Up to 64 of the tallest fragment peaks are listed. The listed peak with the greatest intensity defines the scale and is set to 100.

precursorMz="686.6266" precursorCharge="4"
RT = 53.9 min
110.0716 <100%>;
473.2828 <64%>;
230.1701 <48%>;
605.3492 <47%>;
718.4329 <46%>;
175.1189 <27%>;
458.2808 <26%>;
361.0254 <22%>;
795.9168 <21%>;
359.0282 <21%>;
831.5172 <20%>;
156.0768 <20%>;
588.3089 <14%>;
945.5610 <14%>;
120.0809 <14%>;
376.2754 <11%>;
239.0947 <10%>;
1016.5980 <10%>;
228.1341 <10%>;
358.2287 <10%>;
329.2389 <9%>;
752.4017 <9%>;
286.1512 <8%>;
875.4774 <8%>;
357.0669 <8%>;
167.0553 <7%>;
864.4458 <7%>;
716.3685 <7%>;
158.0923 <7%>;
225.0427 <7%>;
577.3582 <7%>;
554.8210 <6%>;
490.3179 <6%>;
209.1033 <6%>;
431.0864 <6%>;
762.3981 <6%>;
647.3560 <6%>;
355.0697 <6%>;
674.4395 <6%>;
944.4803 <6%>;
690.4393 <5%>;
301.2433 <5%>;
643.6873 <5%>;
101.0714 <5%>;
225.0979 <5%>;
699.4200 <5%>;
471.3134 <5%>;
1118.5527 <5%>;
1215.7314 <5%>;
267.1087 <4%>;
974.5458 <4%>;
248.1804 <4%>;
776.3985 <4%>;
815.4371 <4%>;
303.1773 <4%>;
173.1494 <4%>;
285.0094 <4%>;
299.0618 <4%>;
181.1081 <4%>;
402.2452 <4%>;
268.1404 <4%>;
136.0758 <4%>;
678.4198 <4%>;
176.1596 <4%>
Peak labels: 101.0714 is imm. Q | 110.0716 is imm. H | 120.0809 is imm. F | 158.0923 is y(1)-NH3 | 175.1189 is y(1) | 181.1081 is internal AH-CO | 209.1033 is internal AH | 225.0979 is internal HS | 228.1341 is internal LN | 230.1701 is whole tag | 286.1512 is y(2)-NH3 | 301.2433 is a(1) | 303.1773 is y(2) | 329.2389 is b(1) | 402.2452 is y(3) | 458.2808 is b(2) | 473.2828 is y(4) | 577.3582 is a(3) | 588.3089 is y(5) | 605.3492 is b(3) | 643.6873 is b(13)+++ | 647.3560 is internal SSK[TMT6plex]D | 690.4393 is a(4) | 716.3685 is y(6) | 718.4329 is b(4) | 752.4017 is y(11)++ | 795.9168 is y(12)++ | 815.4371 is y(7) | 831.5172 is b(5) | 864.4458 is y(13)++ | 944.4803 is y(8) | 945.5610 is b(6) | 1016.5980 is b(7)
Interpretation: [TMT6plex]-VEFLLNAHSSK[TMT6plex]DEVQN[Deamidated]AVQR, probability 99%
Modified residues: a TMT 6/10/11-plex tag on the N-terminus, a TMT 6/10/11-plex tag on K11 and deamidation on N16
Molecular formula: C114[13C]8H197N31[15N]2O38
Mass error: +2.4 ppm
Bond coverage: 17 of 19
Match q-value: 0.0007
Protein: Collagen alpha-3(VI) chain (COL6A3, P12111)
Location: 1282-1301
Observed mass: 2742.477 Da
Order not fixed by the main ion series: S10-D12

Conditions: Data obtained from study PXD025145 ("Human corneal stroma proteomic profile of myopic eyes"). The sample was taken from Homo sapiens. Conditions of this sample: run type: fraction series; material: corneal stroma tissue (surgical lenticule); clinical group: myopia; tmt channels: low myopia (3 pools) and high myopia (3 pools); fraction: fraction 11. The protease used was trypsin. The peptide ions were fragmented by HCD; the mass spectrometer was Q Exactive.